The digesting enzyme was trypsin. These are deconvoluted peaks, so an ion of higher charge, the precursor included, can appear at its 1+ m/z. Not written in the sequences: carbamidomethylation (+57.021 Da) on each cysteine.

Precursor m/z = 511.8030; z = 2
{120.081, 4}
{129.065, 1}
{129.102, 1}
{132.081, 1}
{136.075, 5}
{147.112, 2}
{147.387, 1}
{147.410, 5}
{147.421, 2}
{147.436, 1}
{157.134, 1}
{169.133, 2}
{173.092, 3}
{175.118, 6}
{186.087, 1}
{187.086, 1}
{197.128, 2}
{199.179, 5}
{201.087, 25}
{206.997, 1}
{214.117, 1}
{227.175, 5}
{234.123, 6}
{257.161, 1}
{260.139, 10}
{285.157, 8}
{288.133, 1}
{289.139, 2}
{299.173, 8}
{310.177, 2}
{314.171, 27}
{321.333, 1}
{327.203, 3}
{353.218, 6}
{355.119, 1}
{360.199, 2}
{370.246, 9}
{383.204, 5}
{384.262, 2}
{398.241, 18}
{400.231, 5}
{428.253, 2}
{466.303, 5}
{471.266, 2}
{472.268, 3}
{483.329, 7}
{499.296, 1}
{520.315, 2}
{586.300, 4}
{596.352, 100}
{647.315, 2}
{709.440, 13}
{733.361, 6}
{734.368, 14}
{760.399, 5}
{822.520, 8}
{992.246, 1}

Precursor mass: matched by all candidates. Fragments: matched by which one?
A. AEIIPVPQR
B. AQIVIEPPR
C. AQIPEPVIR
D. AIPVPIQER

Chosen: A (AEIIPVPQR).

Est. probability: 99%
Fragment assignments: 169.133 is int(PV-CO) | 173.092 is a2 | 175.118 is y1 | 197.128 is int(PV) | 199.179 is int(II-CO) | 201.087 is b2 | 227.175 is int(II) | 314.171 is b3 | 383.204 is y3-NH3 | 400.231 is y3 | 499.296 is y4 | 596.352 is y5 | 709.440 is y6 | 822.520 is y7